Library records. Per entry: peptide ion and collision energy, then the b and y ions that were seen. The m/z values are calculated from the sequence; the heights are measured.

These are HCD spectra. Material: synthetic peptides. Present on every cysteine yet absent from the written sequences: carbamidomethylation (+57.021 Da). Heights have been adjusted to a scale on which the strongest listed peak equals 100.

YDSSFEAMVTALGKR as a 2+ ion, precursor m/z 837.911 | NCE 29
175.119 17 y1+
279.098 32 b2+
303.214 2 y2+
360.235 25 y3+
366.130 14 b3+
453.162 5 b4+
473.319 13 y4+
473.779 4 y9++
538.300 4 y10++
544.357 21 y5+
600.230 7 b5+
611.834 17 y11++
645.404 73 y6+
655.350 13 y12++
698.866 74 y13++
729.273 9 b6+
744.473 65 y7+
756.380 16 y14++
800.310 12 b7+
875.513 79 y8+
931.350 7 b8+
946.550 100 y9+
1030.419 5 b9+
1075.593 84 y10+
1222.661 35 y11+
1309.693 12 y12+
1396.725 14 y13+
1511.752 4 y14+

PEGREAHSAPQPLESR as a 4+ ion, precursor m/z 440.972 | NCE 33
175.119 33 y1+
262.151 28 y2+
288.803 9 b8+++
301.169 22 y5++
389.186 34 b7++
391.194 46 y3+
413.725 9 y7++
432.702 48 b8++
468.220 84 b9++
492.759 16 y9++
493.255 13 y13+++
504.278 39 y4+
512.262 10 y14+++
516.747 26 b10++
580.776 27 b11++
601.330 100 y5+
935.433 14 b9+

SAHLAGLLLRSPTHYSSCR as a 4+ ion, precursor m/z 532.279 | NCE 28
159.076 15 b2+
175.119 14 y1+
296.135 39 b3+
336.642 10 y5++
405.172 18 y6++
409.219 18 b4+
485.612 23 b14+++
509.214 59 y4+
549.619 20 y14+++
568.978 11 b16+++
573.298 88 y15+++
610.993 100 y16+++
650.362 10 b7+
656.679 53 y17+++
659.385 33 b13++
672.277 65 y5+
682.330 16 y11++
738.872 11 y12++
823.925 19 y14++
859.444 16 y15++

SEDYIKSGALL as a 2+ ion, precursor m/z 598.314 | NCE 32
132.102 61 y1+
217.082 89 b2+
245.186 31 y2+
332.109 100 b3+
495.172 41 b4+
588.372 60 y6+
608.256 19 b5+
701.456 50 y7+
736.351 7 b6+
823.383 8 b7+
864.519 27 y8+
880.405 8 b8+
951.442 64 b9+
979.546 60 y9+
1064.526 15 b10+

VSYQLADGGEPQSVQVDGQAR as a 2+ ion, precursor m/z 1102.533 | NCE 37
175.119 11 y1+
187.108 6 b2+
246.156 5 y2+
350.171 3 b3+
374.215 2 y3+
431.236 100 y4+
478.230 8 b4+
546.263 22 y5+
591.314 4 b5+
592.805 2 y11++
645.331 11 y6+
657.326 1 y12++
662.351 1 b6+
714.347 1 y14++
773.390 20 y7+
872.458 8 y8+
891.421 1 b9+
959.490 12 y9+
1020.463 1 b10+
1087.549 2 y10+
1184.602 80 y11+
1313.644 5 y12+
1370.666 7 y13+
1427.687 25 y14+
1542.714 15 y15+
1613.751 15 y16+
1726.835 5 y17+

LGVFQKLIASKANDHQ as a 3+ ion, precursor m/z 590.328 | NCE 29
147.076 96 y1+
171.113 28 b2+
270.181 34 b3+
284.135 26 y2+
356.672 11 y6++
393.747 6 b7++
399.162 6 y3+
400.188 17 y7++
417.250 5 b4+
435.707 20 y8++
450.289 2 b8++
492.249 9 y9++
513.205 17 y4+
545.308 9 b5+
548.791 13 y10++
584.242 54 y5+
593.371 3 b11++
612.838 31 y11++
628.890 5 b12++
673.403 18 b6+
676.868 26 y12++
685.911 2 b13++
712.337 16 y6+
743.425 12 b14++
750.402 100 y13++
786.487 32 b7+
799.369 29 y7+
799.936 21 y14++
811.954 44 b15++
828.447 55 y15++
870.406 36 y8+
899.571 13 b8+
970.608 9 b9+
983.490 16 y9+
1057.641 5 b10+
1096.575 10 y10+
1224.670 3 y11+

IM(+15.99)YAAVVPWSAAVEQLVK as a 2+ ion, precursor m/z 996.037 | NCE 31
147.113 1 y1+
246.181 1 y2+
261.127 27 b2+
359.265 1 y3+
424.190 17 b3+
487.324 5 y4+
495.227 13 b4+
566.264 16 b5+
614.340 1 y11++
616.366 9 y5+
665.333 31 b6+
715.435 5 y6+
764.401 9 b7+
786.472 5 y7+
857.509 4 y8+
944.541 5 y9+
1130.620 3 y10+
1227.673 100 y11+
1326.742 27 y12+
1425.810 9 y13+
1496.847 6 y14+
1567.884 3 y15+
1730.948 2 y16+